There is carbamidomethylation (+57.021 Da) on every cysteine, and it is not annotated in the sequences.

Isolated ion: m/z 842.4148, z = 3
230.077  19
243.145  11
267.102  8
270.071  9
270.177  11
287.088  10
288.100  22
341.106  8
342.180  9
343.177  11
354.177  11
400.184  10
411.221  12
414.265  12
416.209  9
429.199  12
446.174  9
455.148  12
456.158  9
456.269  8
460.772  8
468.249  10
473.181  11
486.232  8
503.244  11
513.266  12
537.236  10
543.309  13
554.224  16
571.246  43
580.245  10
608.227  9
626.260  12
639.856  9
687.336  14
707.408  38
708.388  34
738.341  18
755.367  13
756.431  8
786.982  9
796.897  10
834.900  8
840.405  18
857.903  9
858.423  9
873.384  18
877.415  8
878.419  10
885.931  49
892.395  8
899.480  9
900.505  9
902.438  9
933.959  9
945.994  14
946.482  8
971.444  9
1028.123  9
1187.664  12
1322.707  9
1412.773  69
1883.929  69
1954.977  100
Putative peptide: NDGANVAIGGGVESISLVNAGGHM[Oxidation]NR - possible
Peak assignments: 230.077 is b2, 270.071 is b3-17, 341.106 is b4-17, 455.148 is b5-17, 486.232 is y9^2, 554.224 is b6-17, 571.246 is b6, 738.341 is b8-17, 755.367 is b8, 877.415 is y18-17^2, 885.931 is y18^2, 933.959 is y19-17^2, 971.444 is y9, 1883.929 is y19, 1954.977 is y20

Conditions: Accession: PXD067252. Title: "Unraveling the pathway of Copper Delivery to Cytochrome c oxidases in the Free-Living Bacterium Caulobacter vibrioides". Sample: Caulobacter vibrioides NA1000. The sample: strain: NA1000; material: whole cells. Digestion: trypsin. The data come from timsTOF Pro.